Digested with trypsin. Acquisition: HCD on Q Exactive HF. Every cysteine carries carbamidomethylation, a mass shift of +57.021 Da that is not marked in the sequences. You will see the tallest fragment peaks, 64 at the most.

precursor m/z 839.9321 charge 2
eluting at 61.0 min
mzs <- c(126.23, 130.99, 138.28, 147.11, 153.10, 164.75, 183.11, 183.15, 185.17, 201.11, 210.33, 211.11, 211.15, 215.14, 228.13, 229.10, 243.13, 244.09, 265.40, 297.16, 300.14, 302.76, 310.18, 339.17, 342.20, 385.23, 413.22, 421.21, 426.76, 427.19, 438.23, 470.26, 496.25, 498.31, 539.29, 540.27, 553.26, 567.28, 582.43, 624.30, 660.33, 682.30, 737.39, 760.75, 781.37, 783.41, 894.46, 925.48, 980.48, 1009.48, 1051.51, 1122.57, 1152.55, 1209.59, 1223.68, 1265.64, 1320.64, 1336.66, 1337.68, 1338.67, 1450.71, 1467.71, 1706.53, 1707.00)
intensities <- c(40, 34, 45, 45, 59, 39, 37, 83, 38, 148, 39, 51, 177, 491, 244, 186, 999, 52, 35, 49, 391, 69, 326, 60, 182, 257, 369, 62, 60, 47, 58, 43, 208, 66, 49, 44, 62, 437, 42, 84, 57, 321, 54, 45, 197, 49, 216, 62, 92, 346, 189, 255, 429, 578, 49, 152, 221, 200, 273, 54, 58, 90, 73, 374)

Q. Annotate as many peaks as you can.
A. 147.11 = y1 +K, 310.18 = y2 +Y, 496.25 = y4 +GE, 567.28 = y5 +A, 682.30 = y6 +D, 781.37 = y7 +V, 894.46 = y8 +L, 1009.48 = y9 +D, 1122.57 = y10 +L, 1209.59 = y11 +S, 1337.68 = y12 +Q, 243.13 = b2 +LE, 342.20 = b3 +V, 470.26 = b4 +Q, 421.21 = y3-H2O, 1320.64 = y12-NH3, 660.33 = y12-H2O 2+, 539.29 = b5-H2O, 540.27 = b5-NH3, 215.14 = a2, 228.13 = int. VQ, 244.09 = int. DAG

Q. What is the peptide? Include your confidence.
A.
1. LEVQSLDLVDAGEYK, probability 99%